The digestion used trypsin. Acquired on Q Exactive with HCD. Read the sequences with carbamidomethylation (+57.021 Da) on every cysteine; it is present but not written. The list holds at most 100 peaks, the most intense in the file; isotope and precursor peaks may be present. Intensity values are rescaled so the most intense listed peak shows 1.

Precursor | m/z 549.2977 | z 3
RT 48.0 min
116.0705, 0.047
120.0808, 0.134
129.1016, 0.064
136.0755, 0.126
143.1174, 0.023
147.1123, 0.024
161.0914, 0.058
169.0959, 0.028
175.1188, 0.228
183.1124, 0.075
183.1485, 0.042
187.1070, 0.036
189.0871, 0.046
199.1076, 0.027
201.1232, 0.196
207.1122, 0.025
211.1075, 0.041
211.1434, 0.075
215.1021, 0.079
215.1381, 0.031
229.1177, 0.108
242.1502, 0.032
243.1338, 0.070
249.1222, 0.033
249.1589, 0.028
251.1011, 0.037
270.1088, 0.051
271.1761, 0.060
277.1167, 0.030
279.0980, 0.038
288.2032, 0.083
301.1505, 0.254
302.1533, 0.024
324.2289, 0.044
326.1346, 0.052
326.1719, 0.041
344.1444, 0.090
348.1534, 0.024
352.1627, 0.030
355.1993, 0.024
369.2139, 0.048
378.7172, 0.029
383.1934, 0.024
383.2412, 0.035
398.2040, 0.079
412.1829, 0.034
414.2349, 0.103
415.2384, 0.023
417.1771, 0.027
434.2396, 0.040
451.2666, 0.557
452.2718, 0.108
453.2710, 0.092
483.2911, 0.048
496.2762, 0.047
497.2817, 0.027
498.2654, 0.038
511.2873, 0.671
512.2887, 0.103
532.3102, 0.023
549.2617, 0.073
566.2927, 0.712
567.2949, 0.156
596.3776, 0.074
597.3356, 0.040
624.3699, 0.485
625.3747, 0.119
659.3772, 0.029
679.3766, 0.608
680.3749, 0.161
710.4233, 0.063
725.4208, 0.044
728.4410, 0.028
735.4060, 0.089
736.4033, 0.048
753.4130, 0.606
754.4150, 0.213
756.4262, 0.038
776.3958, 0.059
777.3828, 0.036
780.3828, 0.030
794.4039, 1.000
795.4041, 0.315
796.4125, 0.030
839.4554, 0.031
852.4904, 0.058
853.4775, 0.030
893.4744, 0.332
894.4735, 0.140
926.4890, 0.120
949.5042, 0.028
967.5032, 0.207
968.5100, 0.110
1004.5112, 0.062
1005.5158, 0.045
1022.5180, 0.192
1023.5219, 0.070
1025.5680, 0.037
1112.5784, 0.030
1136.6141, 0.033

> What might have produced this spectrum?
- KGDPLLEVDLDYLR - 0.99

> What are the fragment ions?
* 794.4039 = y6
* 566.2927 = y4
* 511.2873 = b5
* 679.3766 = y5
* 753.4130 = b7
* 451.2666 = y3
* 624.3699 = b6
* 893.4744 = y7
* 795.4041 = y6 13C
* 301.1505 = b3
* 175.1188 = y1
* 754.4150 = b7 13C
* 967.5032 = b9
* 201.1232 = int(EV-28)
* 1022.5180 = y8
* 680.3749 = y5 13C
* 567.2949 = y4 13C
* 894.4735 = y7 13C
* 136.0755 = immonium Y
* 625.3747 = b6 13C
* 968.5100 = b9 13C
* 229.1177 = int(EV)
* 452.2718 = y3 13C
* 512.2887 = b5 13C
* 453.2710 = int(PLLE)
* 344.1444 = int(EVD)
* 735.4060 = b7-18
* 288.2032 = y2
* 215.1021 = int(VD)
* 398.2040 = b4
* 211.1434 = int(PL)
* 596.3776 = a6
* 1023.5219 = y8 13C
* 243.1338 = int(LE)
* 1004.5112 = y8-18
* 271.1761 = y2-17
* 776.3958 = y6-18
* 852.4904 = b8
* 326.1346 = int(EVD-18)
* 270.1088 = int(GDP)
* 736.4033 = b7-18 13C
* 483.2911 = a5
* 1005.5158 = y8-18 13C
* 725.4208 = a7
* 324.2289 = int(PLL)
* 183.1485 = int(PL-28)
* 211.1075 = int(EV-18)
* 326.1719 = int(DPL)
* 434.2396 = y3-17
* 279.0980 = int(DY)
* 251.1011 = int(DY-28)
* 187.1070 = int(VD-28)
* 777.3828 = y6-17
* 215.1381 = int(LE-28)
* 796.4125 = y6 13C2
* 169.0959 = b2-17
* 949.5042 = b9-18
* 302.1533 = b3 13C
* 383.1934 = int(GDPL)

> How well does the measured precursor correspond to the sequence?
Calculation gives m/z 549.2980, hence an error of -0.6 ppm.

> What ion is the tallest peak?
The peak at m/z 794.4039 is the ion y6, which here means the last 6 residues (DLDYLR), charge 1+.

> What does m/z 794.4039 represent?
m/z 794.4039 represents y6, namely the last 6 residues (DLDYLR), charge 1+.

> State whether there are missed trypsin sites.
It contains 1, located after K1.